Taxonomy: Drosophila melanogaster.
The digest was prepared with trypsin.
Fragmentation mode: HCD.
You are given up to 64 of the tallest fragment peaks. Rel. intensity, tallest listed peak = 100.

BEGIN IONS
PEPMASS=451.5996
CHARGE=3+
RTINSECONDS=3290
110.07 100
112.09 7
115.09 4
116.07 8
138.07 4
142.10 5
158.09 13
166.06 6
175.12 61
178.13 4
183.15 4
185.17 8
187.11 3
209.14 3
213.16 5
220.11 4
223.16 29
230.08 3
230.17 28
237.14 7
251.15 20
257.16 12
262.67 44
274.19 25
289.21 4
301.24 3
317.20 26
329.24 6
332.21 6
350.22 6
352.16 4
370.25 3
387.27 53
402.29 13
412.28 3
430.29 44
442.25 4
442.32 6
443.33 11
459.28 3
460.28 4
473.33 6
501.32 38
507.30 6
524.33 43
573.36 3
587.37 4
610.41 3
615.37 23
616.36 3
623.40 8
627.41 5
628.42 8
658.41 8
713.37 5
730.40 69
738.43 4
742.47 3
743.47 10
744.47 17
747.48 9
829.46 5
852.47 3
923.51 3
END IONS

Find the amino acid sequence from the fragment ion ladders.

Converting the precursor at m/z 451.5996 (3+) to neutral mass gives 1351.777 Da.

y ladder, starting at 19.018 for water plus a proton, read from the C-terminus:
y1 175.12: +156.10 = R
y2 274.19: +99.07 = V
y3 387.27: +113.08 = L/I
y4 524.33: +137.06 = H
y5 623.40: +99.07 = V
y6 738.43: +115.03 = D
y7 852.47: +114.04 = N
y8 923.51: +71.04 = A
Mass difference, last y ion to MH+: 429.27 = a gap consistent with L/I + S, or T + V, after taking off the terminal +229.16

Starting from a proton (1.007), the b series reads from the N-terminus:
b1 317.20: +316.19 = S with the terminal +229.16
b2 430.29: +113.09 = L/I
b3 501.32: +71.03 = A
b4 615.37: +114.05 = N
b5 730.40: +115.03 = D
b6 829.46: +99.06 = V

The spectrum is assigned to (tmt)-SLANDVHIVR, calculated mass 1351.777 Da. Note that the steps do not separate L from I.

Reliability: firm, 99%
Peak labels: H immonium (110.07), R-NH3 immonium (112.09), y1-NH3 (158.09), y1 (175.12), internal-IV-CO (185.17), internal-VH-CO (209.14), internal-IV (213.16), internal-HI-CO (223.16), internal-ND (230.08), intact tag (230.17), internal-VH (237.14), internal-HI (251.15), y2-NH3 (257.16), y4 2+ (262.67), y2 (274.19), a1 (289.21), b1 (317.20), internal-VHI (350.22), internal-DVH (352.16), y3-NH3 (370.25), y3 (387.27), a2 (402.29), b2-H2O (412.28), b2 (430.29), a3 (473.33), b3 (501.32), y4-NH3 (507.30), y4 (524.33), a4 (587.37), b4 (615.37), y5 (623.40), b5-NH3 (713.37), b5 (730.40), y6 (738.43), b6 (829.46), y7 (852.47), y8 (923.51)